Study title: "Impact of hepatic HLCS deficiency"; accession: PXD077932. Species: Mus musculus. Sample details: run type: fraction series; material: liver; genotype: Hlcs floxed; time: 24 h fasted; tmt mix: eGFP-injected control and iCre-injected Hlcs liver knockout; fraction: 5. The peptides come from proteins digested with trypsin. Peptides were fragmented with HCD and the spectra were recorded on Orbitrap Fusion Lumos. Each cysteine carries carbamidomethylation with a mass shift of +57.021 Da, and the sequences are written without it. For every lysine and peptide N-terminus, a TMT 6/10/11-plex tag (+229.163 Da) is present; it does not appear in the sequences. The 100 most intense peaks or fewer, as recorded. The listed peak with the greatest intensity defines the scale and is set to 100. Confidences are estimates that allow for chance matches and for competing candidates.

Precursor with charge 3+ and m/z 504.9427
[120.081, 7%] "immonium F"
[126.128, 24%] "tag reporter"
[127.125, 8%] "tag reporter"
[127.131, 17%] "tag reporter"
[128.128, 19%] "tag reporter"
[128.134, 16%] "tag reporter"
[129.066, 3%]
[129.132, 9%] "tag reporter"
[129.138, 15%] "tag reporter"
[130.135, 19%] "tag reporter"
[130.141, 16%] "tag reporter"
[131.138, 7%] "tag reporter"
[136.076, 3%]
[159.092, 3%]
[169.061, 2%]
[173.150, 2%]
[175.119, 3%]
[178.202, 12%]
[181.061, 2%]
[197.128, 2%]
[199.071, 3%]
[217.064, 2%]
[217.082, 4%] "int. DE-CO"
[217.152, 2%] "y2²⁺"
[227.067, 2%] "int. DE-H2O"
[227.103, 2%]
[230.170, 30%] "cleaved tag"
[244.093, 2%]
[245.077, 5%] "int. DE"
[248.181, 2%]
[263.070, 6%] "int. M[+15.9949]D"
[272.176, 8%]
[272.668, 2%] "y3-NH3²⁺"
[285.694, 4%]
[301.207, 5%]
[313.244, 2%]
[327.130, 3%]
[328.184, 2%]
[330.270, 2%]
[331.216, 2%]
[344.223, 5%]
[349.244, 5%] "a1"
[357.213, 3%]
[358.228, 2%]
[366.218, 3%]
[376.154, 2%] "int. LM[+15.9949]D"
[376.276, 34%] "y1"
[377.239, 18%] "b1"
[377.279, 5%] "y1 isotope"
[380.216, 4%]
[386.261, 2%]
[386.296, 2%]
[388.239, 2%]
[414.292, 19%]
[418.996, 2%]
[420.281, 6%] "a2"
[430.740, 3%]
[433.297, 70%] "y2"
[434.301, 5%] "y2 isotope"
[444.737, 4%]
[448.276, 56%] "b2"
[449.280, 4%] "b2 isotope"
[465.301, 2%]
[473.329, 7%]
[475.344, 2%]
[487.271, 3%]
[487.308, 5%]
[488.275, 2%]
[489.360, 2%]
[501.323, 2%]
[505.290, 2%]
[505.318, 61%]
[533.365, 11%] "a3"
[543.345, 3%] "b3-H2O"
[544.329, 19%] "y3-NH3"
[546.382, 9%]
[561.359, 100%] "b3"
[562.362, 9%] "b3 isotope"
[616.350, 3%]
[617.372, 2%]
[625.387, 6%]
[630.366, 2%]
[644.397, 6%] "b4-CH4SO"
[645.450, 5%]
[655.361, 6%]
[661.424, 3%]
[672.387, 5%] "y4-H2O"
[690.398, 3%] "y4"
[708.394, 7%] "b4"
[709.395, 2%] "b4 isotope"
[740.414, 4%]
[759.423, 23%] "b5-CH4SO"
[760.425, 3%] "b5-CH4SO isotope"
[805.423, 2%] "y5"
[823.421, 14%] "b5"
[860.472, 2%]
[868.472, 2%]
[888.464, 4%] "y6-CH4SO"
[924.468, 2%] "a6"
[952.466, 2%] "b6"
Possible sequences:
* FALM[+15.9949]DEQGK, probability 99%
Elemental formula: C61[13C]8H111N13[15N]2O20S; Precursor error: +0.2 ppm; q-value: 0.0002; Order not fixed by the main ion series: none